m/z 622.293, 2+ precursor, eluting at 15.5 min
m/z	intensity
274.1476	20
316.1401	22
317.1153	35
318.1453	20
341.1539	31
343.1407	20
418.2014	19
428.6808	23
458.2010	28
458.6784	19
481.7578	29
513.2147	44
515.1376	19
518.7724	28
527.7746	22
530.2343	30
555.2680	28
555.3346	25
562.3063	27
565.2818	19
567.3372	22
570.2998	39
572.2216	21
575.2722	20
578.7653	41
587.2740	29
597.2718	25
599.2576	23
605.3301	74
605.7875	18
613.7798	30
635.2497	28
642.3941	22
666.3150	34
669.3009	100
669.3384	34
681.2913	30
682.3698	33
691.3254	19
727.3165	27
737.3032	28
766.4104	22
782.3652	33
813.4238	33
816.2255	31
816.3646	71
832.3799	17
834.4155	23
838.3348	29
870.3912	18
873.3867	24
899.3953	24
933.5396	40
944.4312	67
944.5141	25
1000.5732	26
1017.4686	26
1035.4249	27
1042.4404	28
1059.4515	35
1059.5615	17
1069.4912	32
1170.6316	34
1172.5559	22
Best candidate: ALDGAFNHENR, 99%
Calculated mass: 1242.5741 Da
Bonds covered: 7 of 10
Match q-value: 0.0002
Measured neutral mass: 1242.571 Da
Residues the ladder does not order: G4-A5, E9-R11
Identified fragments: y5 at 669.3009 | y6 at 816.3646 | y8 at 944.4312 | y9 at 1059.4515 | y9^2+ at 530.2343 | prec-NH3^2+ at 613.7798 | y4 at 555.2680 | y9-NH3 at 1042.4404 | y10 at 1172.5559 | b6 at 575.2722 | y3 at 418.2014 | y7-NH3 at 870.3912

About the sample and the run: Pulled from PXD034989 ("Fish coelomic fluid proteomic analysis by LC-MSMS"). Enzyme: trypsin. What were the spectra measured on? timsTOF Pro.